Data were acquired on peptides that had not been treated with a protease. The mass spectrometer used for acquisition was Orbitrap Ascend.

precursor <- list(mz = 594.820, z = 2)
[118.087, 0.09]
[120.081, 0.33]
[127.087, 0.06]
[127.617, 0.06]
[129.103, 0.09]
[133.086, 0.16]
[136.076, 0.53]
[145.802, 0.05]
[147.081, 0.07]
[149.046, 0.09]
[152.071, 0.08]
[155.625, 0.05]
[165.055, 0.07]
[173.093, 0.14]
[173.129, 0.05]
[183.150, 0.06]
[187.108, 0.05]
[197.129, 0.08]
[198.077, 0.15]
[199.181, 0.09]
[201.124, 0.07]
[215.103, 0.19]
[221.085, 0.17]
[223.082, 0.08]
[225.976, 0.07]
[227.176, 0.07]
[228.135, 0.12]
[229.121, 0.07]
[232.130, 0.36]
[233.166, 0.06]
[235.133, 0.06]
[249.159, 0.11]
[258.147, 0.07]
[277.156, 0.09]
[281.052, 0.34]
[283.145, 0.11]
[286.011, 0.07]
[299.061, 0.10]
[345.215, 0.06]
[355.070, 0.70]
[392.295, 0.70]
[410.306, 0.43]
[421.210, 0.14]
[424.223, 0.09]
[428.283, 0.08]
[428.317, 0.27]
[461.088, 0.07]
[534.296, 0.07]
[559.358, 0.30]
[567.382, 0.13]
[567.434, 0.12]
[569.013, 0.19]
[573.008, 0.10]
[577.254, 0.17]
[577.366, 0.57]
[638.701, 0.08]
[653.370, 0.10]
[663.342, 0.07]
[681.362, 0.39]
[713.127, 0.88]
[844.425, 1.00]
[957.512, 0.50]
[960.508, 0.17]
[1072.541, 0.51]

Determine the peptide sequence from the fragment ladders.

Since the precursor at m/z 594.820 has charge 2+, its neutral mass is 1187.625 Da.

The y ladder begins at 19.018 (water plus a proton) and is read from the C-terminus:
y1 118.087: +99.069 = V
y2 232.130: +114.043 = N
y3 345.215: +113.085 = L/I
Delta (MH+ - last y): 843.42 = an unread stretch

Take a proton (1.007) as the start and read the b series from the N-terminus:
b2 258.147: +257.140 = possibly E + K, or R + T (order not shown)
b3 421.210: +163.063 = Y
b4 534.296: +113.086 = L/I
b5 681.362: +147.066 = F
b6 844.425: +163.063 = Y
b7 957.512: +113.087 = L/I
From: last b ion; to: whole peptide (MH+ - H2O); difference: 213.11 = possibly G + R, or N + V (order not shown)

That gives [257.140 Da]YLFYLNV; these steps do not settle the rest. I and L are not distinguished.

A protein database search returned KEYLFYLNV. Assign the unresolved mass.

Gap 257.140 -> KE (257.138)
The peptide's calculated mass is 1187.623 Da.

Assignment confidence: 99%
Peaks accounted for: 118.09 y1 | 232.13 y2 | 345.22 y3 | 258.15 b2 | 421.21 b3 | 534.30 b4 | 681.36 b5 | 844.43 b6 | 957.51 b7 | 215.10 y2-NH3 | 653.37 a5 | 424.22 internal YLF | 120.08 immonium F | 136.08 immonium Y